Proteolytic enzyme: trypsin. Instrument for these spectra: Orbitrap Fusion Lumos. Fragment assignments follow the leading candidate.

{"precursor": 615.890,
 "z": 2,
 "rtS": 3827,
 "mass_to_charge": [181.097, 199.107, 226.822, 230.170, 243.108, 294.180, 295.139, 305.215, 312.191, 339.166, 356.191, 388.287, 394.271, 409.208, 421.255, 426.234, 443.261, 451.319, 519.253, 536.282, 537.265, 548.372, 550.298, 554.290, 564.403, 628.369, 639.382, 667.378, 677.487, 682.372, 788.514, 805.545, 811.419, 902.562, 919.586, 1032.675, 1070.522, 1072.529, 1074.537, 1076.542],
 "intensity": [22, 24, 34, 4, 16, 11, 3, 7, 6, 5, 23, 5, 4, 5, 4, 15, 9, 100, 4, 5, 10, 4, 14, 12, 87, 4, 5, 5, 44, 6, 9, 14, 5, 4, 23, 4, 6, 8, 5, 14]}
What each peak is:
451.32,y1
564.40,y2
677.49,y3
554.29,b5
667.38,b6
536.28,b5-H2O
537.27,b5-NH3
639.38,a6
305.22,cleaved tag
Matches:
#1 [Acetyl]-VANINLIK[TMTpro] 0.90
Monoisotopic mass: 1229.7668 Da; Share of listed intensity explained: 47%; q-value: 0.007; Measured neutral mass: 1229.765 Da